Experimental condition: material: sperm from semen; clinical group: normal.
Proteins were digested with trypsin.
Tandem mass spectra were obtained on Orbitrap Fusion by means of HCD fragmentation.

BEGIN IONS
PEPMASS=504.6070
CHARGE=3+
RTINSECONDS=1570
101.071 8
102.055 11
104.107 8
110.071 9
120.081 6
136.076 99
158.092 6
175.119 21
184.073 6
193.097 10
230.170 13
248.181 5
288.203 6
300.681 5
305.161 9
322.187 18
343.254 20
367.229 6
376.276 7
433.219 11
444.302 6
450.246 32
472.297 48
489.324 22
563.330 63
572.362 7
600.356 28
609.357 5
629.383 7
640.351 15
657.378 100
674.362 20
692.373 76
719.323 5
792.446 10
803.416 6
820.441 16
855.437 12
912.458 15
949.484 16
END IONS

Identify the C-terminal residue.
Arginine, written R.

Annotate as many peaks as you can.
y(1) = 175.119, y(2) = 322.187, y(3) = 450.246, y(4) = 563.330, y(5) = 692.373, y(6) = 855.437, y(7) = 912.458, b(1) = 343.254, b(2) = 472.297, b(3) = 600.356, b(4) = 657.378, b(5) = 820.441, b(6) = 949.484, y(1)-NH3 = 158.092, y(2)-NH3 = 305.161, y(3)-NH3 = 433.219, y(5)-H2O = 674.362, b(4)-NH3 = 640.351, b(5)-NH3 = 803.416, a(2) = 444.302, a(3) = 572.362, a(4) = 629.383, a(5) = 792.446, Imm-Q = 101.071, Imm-E = 102.055, Imm-F = 120.081, Imm-Y = 136.076, cleaved tag = 230.170

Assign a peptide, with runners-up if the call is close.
{"(tmt)-LEQGYELQFR": "high"}